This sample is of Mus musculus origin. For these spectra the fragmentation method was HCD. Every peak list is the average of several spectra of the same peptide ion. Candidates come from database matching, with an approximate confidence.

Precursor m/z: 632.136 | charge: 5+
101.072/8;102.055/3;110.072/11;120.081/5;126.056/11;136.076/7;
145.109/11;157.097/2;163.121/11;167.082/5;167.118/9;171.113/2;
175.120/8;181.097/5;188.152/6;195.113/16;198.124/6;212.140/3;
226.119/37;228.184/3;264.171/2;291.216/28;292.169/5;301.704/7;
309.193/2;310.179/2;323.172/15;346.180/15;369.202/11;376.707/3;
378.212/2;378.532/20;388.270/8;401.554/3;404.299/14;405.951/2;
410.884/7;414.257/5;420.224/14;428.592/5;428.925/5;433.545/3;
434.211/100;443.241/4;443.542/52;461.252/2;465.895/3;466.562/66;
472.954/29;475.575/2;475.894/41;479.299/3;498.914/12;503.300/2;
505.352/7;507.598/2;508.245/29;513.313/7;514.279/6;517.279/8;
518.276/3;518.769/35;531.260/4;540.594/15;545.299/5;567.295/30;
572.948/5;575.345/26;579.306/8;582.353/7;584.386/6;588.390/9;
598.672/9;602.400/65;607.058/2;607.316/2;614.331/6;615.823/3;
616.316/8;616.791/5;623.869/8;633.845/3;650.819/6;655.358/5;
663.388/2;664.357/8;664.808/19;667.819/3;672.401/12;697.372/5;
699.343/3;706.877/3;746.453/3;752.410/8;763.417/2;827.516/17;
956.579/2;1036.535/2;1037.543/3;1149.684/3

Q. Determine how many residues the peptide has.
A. 26 residues in total.

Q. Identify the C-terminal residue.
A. K, lysine.

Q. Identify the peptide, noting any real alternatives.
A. (itraq4)-VISHDRDS(ph)PPPPPPPPPPPQPQPTLK(itraq4) - 0.85 or (itraq4)-VIS(ph)HDRDSPPPPPPPPPPPQPQPTLK(itraq4) - 0.15

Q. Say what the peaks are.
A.
mz,ion
291.216,y1
404.299,y2
505.352,y3
602.400,y4
301.704,y4^2
827.516,y6
414.257,y6^2
1149.684,y9
575.345,y9^2
623.869,y10^2
672.401,y11^2
323.172,b7^3
664.808,b10^2
443.542,b10^3
475.894,b11^3
508.245,b12^3
540.594,b13^3
572.948,b14^3
584.386,y4-18
663.388,y11-18^2
1036.535,b8-98
518.769,b8-98^2
567.295,b9-98^2
615.823,b10-98^2
664.357,b11-98^2
167.118,PP-28 internal
195.113,PP internal
198.124,PQ-28 internal
226.119,PQ internal
292.169,PPP internal
420.224,PPPQ internal
517.279,PPPPQ internal
614.331,PPPPPQ internal
101.072,imm Q
110.072,imm H
145.109,whole tag
518.276,PPPPQ internal isotope
1037.543,b8-98 isotope